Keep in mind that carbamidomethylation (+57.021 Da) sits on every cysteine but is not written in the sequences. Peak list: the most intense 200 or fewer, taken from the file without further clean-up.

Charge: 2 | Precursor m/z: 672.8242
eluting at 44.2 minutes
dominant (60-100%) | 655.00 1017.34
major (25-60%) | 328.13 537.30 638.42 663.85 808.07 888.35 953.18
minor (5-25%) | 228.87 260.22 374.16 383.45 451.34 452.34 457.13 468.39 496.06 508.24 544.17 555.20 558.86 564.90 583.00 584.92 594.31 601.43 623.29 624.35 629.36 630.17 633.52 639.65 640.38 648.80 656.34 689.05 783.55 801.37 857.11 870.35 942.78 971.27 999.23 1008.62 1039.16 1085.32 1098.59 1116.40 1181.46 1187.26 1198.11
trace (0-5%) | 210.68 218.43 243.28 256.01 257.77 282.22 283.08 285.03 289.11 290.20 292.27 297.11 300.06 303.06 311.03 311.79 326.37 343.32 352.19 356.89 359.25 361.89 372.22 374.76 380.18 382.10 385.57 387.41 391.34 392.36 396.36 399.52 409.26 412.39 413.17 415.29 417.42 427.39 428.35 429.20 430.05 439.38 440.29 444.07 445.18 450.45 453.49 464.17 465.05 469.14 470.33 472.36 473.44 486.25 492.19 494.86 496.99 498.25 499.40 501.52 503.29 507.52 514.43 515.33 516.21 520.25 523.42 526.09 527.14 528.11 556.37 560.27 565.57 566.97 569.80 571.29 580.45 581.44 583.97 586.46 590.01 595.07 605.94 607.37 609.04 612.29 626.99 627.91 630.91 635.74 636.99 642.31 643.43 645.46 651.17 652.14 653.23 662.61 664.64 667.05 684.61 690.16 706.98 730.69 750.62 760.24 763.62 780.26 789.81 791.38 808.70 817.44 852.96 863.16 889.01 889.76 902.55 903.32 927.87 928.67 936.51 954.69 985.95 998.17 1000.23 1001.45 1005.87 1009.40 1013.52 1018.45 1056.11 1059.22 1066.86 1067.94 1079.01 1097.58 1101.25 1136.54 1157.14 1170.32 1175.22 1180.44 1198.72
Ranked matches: {"(+43.01)-NAVESYTYNIK": 0.90}
Modified residues: carbamylation on the N-terminus; Elemental formula: C59H89N15O21; Monoisotopic mass: 1343.6357 Da; Share of listed intensity explained: 42%; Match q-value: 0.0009
Fragment matches: b2 (228.87), y2 (260.22), b3 (328.13), y3 (374.16), a4 (429.20), b4 (457.13), b5-H2O (526.09), b5-NH3 (527.14), b5-NH3 M+1 (528.11), y4 (537.30), b5 (544.17), y5 (638.42), precursor-H2O++ (663.85), y6 (801.37), b7 (808.07), y7-H2O (870.35), y7 (888.35), b8-H2O (953.18), b8 (971.27), y8 (1017.34), y8 M+1 (1018.45), b9 (1085.32), y9 (1116.40), b10-H2O (1180.44), b10-NH3 (1181.46), y10 (1187.26)

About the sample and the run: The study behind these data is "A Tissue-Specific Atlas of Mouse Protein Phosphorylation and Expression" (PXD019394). organism=Mus musculus. Sample details: run type: fraction series; material: testis; extract: phosphopeptides, SCX-IMAC enrichment; fraction: 3. The protease used was trypsin. Note that the data were acquired on LTQ Orbitrap with CID fragmentation. MS2 resolution: low (0.5 m/z tolerance).